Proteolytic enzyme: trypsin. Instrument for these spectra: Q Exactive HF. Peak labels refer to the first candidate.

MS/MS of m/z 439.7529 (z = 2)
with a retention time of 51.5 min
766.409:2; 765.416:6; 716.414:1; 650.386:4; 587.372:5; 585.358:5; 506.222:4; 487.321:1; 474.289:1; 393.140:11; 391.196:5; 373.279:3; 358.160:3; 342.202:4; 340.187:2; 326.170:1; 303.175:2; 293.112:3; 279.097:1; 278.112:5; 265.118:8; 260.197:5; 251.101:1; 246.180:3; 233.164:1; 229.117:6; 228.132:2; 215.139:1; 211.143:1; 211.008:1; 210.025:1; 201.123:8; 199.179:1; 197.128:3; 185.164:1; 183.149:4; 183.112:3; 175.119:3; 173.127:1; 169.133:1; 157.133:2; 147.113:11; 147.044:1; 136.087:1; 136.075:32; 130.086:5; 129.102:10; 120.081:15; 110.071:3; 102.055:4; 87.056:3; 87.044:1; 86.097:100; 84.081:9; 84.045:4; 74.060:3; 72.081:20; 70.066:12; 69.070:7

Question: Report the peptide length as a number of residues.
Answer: 7 residues long.

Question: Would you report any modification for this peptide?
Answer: Nope.

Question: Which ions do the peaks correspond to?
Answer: 147.113 -> y1; 260.197 -> y2; 373.279 -> y3; 487.321 -> y4; 650.386 -> y5; 765.416 -> y6; 229.117 -> b2; 506.222 -> b4; 129.102 -> y1-H2O; 130.086 -> y1-NH3; 201.123 -> a2; 228.132 -> int NL; 251.101 -> int DY-CO; 278.112 -> int YN; 279.097 -> int DY; 391.196 -> int YNL; 393.140 -> int DYN; 84.081 -> immonium K-NH3; 86.097 -> immonium L/I; 87.056 -> immonium N; 136.075 -> immonium Y

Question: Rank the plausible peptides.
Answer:
- IDYNLLK	98%